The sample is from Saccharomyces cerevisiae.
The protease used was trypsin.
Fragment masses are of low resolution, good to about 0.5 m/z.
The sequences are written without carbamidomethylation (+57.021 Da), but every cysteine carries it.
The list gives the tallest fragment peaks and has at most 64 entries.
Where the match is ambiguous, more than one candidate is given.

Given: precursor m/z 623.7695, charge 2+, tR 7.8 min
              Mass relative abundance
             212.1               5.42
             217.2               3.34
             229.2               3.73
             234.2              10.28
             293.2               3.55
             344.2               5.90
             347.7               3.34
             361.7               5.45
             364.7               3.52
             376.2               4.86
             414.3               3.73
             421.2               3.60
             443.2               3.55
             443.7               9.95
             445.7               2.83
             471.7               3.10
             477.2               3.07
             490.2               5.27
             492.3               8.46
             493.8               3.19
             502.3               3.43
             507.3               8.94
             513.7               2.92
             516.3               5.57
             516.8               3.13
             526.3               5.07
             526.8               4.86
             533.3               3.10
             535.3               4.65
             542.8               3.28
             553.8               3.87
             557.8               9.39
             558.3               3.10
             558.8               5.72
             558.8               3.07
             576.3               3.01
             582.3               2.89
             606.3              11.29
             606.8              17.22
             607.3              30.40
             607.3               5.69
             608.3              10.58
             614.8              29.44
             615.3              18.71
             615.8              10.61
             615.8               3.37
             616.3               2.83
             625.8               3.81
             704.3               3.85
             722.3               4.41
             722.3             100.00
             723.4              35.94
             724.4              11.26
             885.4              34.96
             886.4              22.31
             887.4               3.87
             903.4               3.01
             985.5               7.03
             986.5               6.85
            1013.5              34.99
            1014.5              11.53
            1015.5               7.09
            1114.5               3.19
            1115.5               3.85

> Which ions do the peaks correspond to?
722.3 b6, 723.4 b6 M+1, 1013.5 b8, 885.4 b7, 607.3 b5, 614.8 parent-H2O++, 886.4 b7 M+1, 1014.5 b8 M+1, 234.2 y2, 557.8 b9++, 507.3 y4-H2O or b8++, 492.3 b4, 985.5 a8, 344.2 y3-H2O, 704.3 b6-H2O, 217.2 y2-NH3, 1114.5 b9

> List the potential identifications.
RATYDDYQTN
Probability correct: 0.99

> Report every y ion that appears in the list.
y2.